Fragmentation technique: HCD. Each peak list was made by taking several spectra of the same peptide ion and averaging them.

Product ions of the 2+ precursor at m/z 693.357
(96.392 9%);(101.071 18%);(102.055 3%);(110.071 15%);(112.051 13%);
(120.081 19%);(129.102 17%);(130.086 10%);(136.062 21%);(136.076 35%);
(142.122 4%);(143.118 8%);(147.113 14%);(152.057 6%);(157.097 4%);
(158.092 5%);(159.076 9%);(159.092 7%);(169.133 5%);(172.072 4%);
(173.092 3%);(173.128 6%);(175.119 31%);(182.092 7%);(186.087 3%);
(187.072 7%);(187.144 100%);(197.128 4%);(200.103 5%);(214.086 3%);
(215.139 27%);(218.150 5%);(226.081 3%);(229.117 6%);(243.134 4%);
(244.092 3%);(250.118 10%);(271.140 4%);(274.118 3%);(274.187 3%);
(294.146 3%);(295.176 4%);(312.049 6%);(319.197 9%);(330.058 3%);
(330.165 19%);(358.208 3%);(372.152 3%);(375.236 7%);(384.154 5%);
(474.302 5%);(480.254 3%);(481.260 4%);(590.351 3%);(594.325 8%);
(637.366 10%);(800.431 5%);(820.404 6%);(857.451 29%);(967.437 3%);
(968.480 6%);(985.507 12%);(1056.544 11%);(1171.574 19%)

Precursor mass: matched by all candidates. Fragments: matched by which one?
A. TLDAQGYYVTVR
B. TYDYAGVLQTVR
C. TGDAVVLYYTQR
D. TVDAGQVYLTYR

Which one? A, TLDAQGYYVTVR. b and y ion matches: 12 for A, 3 for B, 2 for C and 1 for D.

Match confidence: 0.99
Identified fragments:
187.144,a2
136.076,imm Y
175.119,y1
857.451,y7
215.139,b2
1171.574,y10
330.165,b3
101.071,imm Q
985.507,y8
1056.544,y9
637.366,y5
159.076,int(DA-CO)
375.236,y3
187.072,int(DA)
229.117,int(LD)
968.480,y8-NH3
158.092,y1-NH3
800.431,y6
200.103,int(AQ)
384.154,int(GYY)
474.302,y4
197.128,b2-H2O
186.087,int(QG)
372.152,int(DAQG)
274.187,y2
358.208,y3-NH3